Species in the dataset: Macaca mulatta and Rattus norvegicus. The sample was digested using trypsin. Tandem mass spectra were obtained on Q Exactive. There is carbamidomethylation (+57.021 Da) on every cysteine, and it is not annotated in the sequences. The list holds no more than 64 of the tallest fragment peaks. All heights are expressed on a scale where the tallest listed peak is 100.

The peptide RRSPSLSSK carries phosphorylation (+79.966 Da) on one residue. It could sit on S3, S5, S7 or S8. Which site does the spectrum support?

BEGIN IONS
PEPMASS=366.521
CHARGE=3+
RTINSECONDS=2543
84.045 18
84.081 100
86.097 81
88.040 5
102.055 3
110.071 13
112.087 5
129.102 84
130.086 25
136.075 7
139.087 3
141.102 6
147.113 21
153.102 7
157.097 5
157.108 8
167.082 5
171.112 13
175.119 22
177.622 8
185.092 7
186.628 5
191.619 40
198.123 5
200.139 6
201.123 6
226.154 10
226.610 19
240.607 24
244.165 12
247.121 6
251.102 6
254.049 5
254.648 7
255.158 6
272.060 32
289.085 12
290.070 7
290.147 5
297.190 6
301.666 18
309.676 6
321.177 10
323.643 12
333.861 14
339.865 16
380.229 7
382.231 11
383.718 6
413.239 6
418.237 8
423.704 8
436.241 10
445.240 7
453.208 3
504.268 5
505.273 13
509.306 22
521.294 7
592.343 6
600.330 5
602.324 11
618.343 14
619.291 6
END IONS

The peptide is RRS[Phospho]PSLSSK, with the modification on S3. It is S3, and not S5, that fits b3^2 at 240.607, y5 at 521.294 and y6 at 618.343. It is S3, and not S7, that fits b3^2 at 240.607, y3 at 321.177 and y6 at 618.343. A fit to b3^2 at 240.607, y3 at 321.177 and y6 at 618.343 is obtained with S3 and not with S8.

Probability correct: 99%
Identified fragments:
  147.11 y1
  321.18 y3
  521.29 y5
  618.34 y6
  309.68 y6^2
  157.11 b2^2
  240.61 b3^2
  129.10 y1-H2O
  130.09 y1-NH3
  504.27 y5-NH3
  600.33 y6-H2O
  382.23 b3-H3PO4
  191.62 b3-H3PO4^2
  323.64 b5-H2O^2
  383.72 b7-H3PO4^2
  423.70 b7-H2O^2
  333.86 precursor-H3PO4^3
  84.08 imm K-NH3
  86.10 imm L/I
  112.09 imm R-NH3